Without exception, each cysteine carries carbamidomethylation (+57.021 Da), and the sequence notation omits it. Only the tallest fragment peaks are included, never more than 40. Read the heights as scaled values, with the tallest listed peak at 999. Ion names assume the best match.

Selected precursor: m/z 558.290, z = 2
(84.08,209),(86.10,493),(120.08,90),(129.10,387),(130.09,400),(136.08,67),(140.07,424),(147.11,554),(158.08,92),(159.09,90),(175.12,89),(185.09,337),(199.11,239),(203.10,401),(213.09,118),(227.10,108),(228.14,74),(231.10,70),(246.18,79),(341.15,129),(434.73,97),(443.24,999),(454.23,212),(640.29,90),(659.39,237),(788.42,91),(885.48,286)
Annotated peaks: y1+ 147.11 | y2+ 246.18 | y5+ 659.39 | y6+ 788.42 | y7+ 885.48 | y7++ 443.24 | b2+ 231.10 | y1-H2O+ 129.10 | y1-NH3+ 130.09 | y7-NH3++ 434.73 | b2-H2O+ 213.09 | a2+ 203.10 | internal-TP 199.11 | internal-PE 227.10 | internal-NL 228.14 | internal-PEN 341.15 | internal-PENL 454.23 | imm. K-NH3 84.08 | imm. L/I 86.10 | imm. W 159.09
Peptide call: ETPENLWVK 0.99
Modified residues: none
Elemental formula: C51H78N12O16
Calculated mass: 1114.5659 Da
Share of listed intensity explained: 82%
Bond coverage: 5 of 8
Protein match: Acetyl-coenzyme A carboxylase carboxyl transferase subunit beta (accD, B8H660)
Protein's organism: Caulobacter vibrioides
Residues whose order the peaks leave open: E1-T2, N5-W7

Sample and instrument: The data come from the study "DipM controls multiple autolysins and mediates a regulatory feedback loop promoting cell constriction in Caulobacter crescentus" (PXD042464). The sample material stems from Caulobacter vibrioides. The sample: strain: NA1000 derivative; material: cells; extract: anti-FLAG co-immunoprecipitation after formaldehyde crosslinking. Proteins were cut into peptides with trypsin. Mass spectrometer Q Exactive Plus, fragmentation HCD.